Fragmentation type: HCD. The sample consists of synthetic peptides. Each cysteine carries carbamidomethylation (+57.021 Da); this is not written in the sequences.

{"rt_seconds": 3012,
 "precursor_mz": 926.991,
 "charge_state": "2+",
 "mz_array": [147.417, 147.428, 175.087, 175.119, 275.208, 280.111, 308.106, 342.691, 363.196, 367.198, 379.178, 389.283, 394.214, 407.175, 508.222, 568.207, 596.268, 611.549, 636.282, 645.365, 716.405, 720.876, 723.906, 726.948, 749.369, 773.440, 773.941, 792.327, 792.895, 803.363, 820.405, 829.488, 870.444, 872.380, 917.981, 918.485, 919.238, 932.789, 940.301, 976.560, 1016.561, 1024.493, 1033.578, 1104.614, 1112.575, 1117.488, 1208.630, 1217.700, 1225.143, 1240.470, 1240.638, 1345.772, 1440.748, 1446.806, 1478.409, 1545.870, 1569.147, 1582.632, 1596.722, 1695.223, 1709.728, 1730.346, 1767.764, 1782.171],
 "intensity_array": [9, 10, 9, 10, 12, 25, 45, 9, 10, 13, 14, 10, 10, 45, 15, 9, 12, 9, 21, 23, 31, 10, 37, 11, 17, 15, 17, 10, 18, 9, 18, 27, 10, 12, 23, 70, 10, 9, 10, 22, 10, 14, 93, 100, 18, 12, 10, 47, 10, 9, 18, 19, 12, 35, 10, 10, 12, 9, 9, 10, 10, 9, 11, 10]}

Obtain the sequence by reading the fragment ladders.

The precursor's neutral mass is 1851.967 Da, given m/z 926.991 and charge 2+.

The y-ion series, read from the C-terminus, with a start of 19.018 (water plus a proton):
y2 275.208: +256.190 = a mass that would fit K + K
y? 645.365: +370.157 = unidentified residues
y? 716.405: +71.040 = A
y? 829.488: +113.083 = L/I
y? 976.560: +147.072 = F
y? 1033.578: +57.018 = G
y? 1104.614: +71.036 = A
y? 1217.700: +113.086 = L/I
y? 1446.806: +229.106 = a gap consistent with Q + T
y? 1545.870: +99.064 = V
Subtracting the last y ion from MH+: 307.10 = a gap consistent with C(+57.02) + F

The b series is read from the N-terminus and starts from a proton (1.007):
b2 308.106: +307.099 = a gap consistent with C(+57.02) + F
b3 407.175: +99.069 = V
b4 508.222: +101.047 = T
b5 636.282: +128.060 = Q
b6 749.369: +113.087 = L/I
b7 820.405: +71.036 = A
b9 1024.493: +204.088 = a gap consistent with F + G

These steps get as far as [307.099 Da]VTQLAGFLA[370.157 Da][256.190 Da], leaving the gaps open. I and L are not distinguished.

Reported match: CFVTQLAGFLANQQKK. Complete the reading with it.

Gap 307.099 -> C[Carbamidomethyl]F (307.099)
Gap 370.157 -> NQQ (370.160)
Gap 256.190 -> KK (256.190)
Whole peptide: calculated 1851.967 Da, measured 1851.967.

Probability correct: 0.99
Peak assignments: {"275.208": "y2+", "280.111": "a2+", "308.106": "b2+", "379.178": "a3+", "407.175": "b3+", "508.222": "b4+", "636.282": "b5+", "645.365": "y5+", "716.405": "y6+", "723.906": "y13++", "749.369": "b6+", "773.440": "y14++", "773.941": "y14++ iso1", "820.405": "b7+", "829.488": "y7+", "917.981": "precursor-H2O++", "918.485": "precursor-NH3++", "976.560": "y8+", "1016.561": "y9-NH3+", "1024.493": "b9+", "1033.578": "y9+", "1104.614": "y10+", "1217.700": "y11+", "1446.806": "y13+", "1545.870": "y14+"}